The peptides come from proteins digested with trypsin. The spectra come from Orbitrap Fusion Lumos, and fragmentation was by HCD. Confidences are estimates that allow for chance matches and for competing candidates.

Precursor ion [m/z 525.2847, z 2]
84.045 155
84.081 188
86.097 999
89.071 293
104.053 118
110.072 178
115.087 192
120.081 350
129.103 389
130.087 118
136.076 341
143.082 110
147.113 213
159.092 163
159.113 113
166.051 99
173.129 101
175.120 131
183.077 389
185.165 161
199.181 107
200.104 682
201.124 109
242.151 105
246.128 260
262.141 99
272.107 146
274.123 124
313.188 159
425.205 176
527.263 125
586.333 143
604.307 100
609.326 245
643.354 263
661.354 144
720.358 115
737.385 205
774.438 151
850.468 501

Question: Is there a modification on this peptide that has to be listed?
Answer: No, there is none to report.

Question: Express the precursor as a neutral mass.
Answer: Mass (neutral) 1048.555 Da, computed as (m/z − 1.00728) × 2.

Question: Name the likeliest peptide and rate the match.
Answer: AQLQALYDK, very strong

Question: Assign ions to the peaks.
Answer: 84.045 imm(Q-NH3), 84.081 imm(K-NH3), 86.097 imm(L/I), 129.103 y1-H2O, 130.087 y1-NH3, 136.076 imm(Y), 147.113 y1, 183.077 b2-NH3, 200.104 b2, 242.151 internal QL, 262.141 y2, 313.188 b3, 425.205 y3, 609.326 y5, 720.358 y6-NH3, 737.385 y6, 850.468 y7

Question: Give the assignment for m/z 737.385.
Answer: m/z 737.385 = y6; the last 6 residues (QALYDK), charge 1+.

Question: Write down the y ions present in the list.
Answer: y1, y2, y3, y5, y6 and y7.

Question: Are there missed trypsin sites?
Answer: Missed sites: 0.

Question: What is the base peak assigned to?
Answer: The peak at m/z 86.097 is assigned to imm(L/I), which represents the immonium ion of leucine or isoleucine.